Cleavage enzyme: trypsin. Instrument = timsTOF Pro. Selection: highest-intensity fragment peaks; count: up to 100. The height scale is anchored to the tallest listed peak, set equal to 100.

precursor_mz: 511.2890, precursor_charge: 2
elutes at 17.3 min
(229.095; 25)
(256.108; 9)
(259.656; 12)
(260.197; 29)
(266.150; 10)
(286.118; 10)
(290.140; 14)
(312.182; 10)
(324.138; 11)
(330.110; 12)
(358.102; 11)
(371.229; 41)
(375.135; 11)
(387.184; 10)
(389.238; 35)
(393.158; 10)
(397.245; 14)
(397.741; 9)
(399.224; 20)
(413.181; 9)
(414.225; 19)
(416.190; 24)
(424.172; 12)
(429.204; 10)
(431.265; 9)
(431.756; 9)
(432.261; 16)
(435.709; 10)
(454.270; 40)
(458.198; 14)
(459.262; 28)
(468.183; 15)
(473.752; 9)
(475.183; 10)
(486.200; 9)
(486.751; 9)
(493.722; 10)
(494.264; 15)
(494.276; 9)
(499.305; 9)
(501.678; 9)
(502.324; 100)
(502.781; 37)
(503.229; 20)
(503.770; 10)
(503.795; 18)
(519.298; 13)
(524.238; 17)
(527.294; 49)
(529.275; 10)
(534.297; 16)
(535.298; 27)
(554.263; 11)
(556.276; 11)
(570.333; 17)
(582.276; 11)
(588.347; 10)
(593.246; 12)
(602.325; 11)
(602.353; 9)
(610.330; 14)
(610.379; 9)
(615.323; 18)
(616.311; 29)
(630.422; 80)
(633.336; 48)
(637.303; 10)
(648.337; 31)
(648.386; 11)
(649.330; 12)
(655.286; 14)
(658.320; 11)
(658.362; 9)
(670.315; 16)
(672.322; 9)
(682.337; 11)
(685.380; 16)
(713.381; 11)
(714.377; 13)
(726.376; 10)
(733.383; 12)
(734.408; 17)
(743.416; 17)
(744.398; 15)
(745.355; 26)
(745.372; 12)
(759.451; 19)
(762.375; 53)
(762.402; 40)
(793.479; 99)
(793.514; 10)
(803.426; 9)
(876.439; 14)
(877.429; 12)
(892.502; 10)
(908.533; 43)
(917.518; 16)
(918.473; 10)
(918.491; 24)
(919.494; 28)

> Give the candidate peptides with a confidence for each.
NNYKLEIK
Assignment confidence: almost certain, 98%

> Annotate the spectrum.
y2 = 260.197, y3 = 389.238, y4 = 502.324, y5 = 630.422, y6 = 793.479, y6²⁺ = 397.245, y7²⁺ = 454.270, b2 = 229.095, b5 = 633.336, b6 = 762.375, y3-H2O = 371.229, b3-NH3 = 375.135, b4-NH3 = 503.229, b5-H2O = 615.323, b5-NH3 = 616.311, b6-NH3 = 745.355, precursor-NH3²⁺ = 502.781, internal YKLE = 534.297

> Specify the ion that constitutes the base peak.
At m/z 502.324 the ion is y4, which denotes the last 4 residues (LEIK), charge 1+.

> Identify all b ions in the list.
b2, b5 and b6.

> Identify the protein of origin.
non-specific serine/threonine protein kinase (EDS130_LOCUS7710, A0A813X2V2, Adineta ricciae), residues 5161 to 5168 (shared; other genes: 22).